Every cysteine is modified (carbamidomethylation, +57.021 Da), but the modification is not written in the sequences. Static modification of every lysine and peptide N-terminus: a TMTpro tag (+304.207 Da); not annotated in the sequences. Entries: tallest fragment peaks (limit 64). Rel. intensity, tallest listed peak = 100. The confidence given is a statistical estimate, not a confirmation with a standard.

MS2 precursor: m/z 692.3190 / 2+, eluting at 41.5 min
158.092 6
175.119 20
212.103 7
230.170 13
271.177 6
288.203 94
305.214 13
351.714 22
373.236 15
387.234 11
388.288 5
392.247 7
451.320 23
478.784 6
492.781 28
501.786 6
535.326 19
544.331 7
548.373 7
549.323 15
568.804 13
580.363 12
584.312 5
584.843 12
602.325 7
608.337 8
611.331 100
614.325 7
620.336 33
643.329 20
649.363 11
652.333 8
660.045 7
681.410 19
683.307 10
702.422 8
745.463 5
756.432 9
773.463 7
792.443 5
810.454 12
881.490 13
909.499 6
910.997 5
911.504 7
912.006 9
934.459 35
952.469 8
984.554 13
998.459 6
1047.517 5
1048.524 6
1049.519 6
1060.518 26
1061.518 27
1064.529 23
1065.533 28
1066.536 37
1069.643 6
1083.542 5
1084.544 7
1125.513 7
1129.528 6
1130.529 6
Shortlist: {"SFS[+79.9663]M[+15.9949]QDLR": 0.95}
Mods: phosphorylation on S3 and oxidation on M4
Mass error: +0.6 ppm
Intensity explained: 21%
Cleavages seen: 3 of 7
Taxon: Homo sapiens
Observed mass: 1382.623 Da
Order taken from the database: F2-D6
Matched peaks:
158.092 6 y1-NH3
175.119 20 y1
212.103 7 unknown
230.170 13 unknown
271.177 6 y2-NH3
288.203 94 y2
305.214 13 intact tag
351.714 22 unknown
373.236 15 unknown
387.234 11 unknown
388.288 5 unknown
392.247 7 b1
451.320 23 unknown
478.784 6 unknown
492.781 28 unknown
501.786 6 unknown
535.326 19 unknown
544.331 7 unknown
548.373 7 unknown
549.323 15 unknown
568.804 13 unknown
580.363 12 unknown
584.312 5 unknown
584.843 12 unknown
602.325 7 unknown
608.337 8 b3-H3PO4
611.331 100 unknown
614.325 7 y5-CH4SO
620.336 33 unknown
643.329 20 precursor-H3PO4²⁺
649.363 11 unknown
652.333 8 unknown
660.045 7 unknown
681.410 19 unknown
683.307 10 precursor-H2O²⁺
702.422 8 unknown
745.463 5 unknown
756.432 9 unknown
773.463 7 unknown
792.443 5 unknown
810.454 12 unknown
881.490 13 unknown
909.499 6 unknown
910.997 5 unknown
911.504 7 unknown
912.006 9 unknown
934.459 35 unknown
952.469 8 unknown
984.554 13 unknown
998.459 6 b6-H3PO4
1047.517 5 unknown
1048.524 6 unknown
1049.519 6 unknown
1060.518 26 unknown
1061.518 27 unknown
1064.529 23 unknown
1065.533 28 unknown
1066.536 37 unknown
1069.643 6 unknown
1083.542 5 unknown
1084.544 7 unknown
1125.513 7 unknown
1129.528 6 unknown
1130.529 6 unknown

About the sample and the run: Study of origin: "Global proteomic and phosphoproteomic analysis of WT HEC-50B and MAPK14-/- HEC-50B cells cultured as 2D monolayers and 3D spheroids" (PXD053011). The sample under study is from Homo sapiens. Sample conditions: strain: HEC-50B; material: cells; time: 12 days culture; extract: phosphopeptides (Fe-NTA enrichment); mixed conditions: wild type and MAPK14 knockout, 2D monolayer and 3D spheroid; fraction: 2. Protease: trypsin. MS2 spectra: HCD, acquired on Orbitrap Exploris 480.